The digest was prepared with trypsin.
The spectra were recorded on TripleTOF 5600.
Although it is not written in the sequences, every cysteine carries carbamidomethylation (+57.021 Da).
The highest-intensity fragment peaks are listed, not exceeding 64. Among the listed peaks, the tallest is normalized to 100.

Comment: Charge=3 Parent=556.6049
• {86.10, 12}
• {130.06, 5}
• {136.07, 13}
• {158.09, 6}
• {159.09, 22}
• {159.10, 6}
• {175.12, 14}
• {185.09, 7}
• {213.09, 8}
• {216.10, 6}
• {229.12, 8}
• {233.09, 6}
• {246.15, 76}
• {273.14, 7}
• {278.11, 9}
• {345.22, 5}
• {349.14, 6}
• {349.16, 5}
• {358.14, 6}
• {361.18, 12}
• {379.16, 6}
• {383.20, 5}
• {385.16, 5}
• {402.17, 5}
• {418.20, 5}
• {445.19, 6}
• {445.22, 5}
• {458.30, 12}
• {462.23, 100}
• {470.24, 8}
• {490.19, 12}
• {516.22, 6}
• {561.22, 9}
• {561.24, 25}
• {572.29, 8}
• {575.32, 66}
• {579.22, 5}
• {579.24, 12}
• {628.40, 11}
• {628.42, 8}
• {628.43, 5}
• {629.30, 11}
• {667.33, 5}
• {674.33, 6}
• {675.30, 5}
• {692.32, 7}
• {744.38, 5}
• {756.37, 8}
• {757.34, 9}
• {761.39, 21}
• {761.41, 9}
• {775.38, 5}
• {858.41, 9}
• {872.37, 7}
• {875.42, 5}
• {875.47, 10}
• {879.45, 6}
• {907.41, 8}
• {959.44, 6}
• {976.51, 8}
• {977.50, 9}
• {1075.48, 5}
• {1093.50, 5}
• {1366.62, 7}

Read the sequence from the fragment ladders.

Precursor m/z 556.6049 at 3+ works out to 1666.793 Da neutral mass.

In the y series, reading runs from the C-terminus and begins at water plus a proton (19.018):
y1 175.12: +156.10 = R
y2 246.15: +71.03 = A
y3 361.18: +115.03 = D
y4 462.23: +101.05 = T
y5 575.32: +113.09 = L/I
y6 761.39: +186.07 = W
y7 875.42: +114.03 = N
Mass difference, last y ion to MH+: 792.38 = an unassigned stretch

Here is the b series, read from the N-terminus and starting from a proton (1.007):
b(n) 579.24: +578.23 = an unassigned stretch
b(n) 692.32: +113.08 = L/I
b(n) 907.41: +215.09 = a gap that fits N + T, or Q + S (order open)
b(n) 1093.50: +186.09 = W

Between the cleavages of b 692.32 and y 875.42, by the precursor mass: 101.07 = T

What the steps support is (578.23 Da)LTNWLTDAR; they leave the rest open. L = Leu or Ile.

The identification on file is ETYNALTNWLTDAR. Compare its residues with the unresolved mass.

Gap 578.23 -> ETYNA (578.234)
The whole peptide comes to 1666.795 Da, against 1666.793 measured.

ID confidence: 99%
Fragment ions: {"175.12": "y1", "246.15": "y2", "361.18": "y3", "462.23": "y4", "575.32": "y5", "761.39": "y6", "875.42": "y7", "579.24": "b5", "692.32": "b6", "907.41": "b8", "1093.50": "b9", "158.09": "y1-NH3", "744.38": "y6-NH3", "858.41": "y7-NH3", "959.44": "y8-NH3", "572.29": "y10-NH3²⁺", "629.30": "y11-NH3²⁺", "213.09": "b2-H2O", "490.19": "b4-H2O", "675.30": "b6-NH3", "1075.48": "b9-H2O", "216.10": "int(TN)", "86.10": "L/I immonium", "136.07": "Y immonium", "159.09": "W immonium"}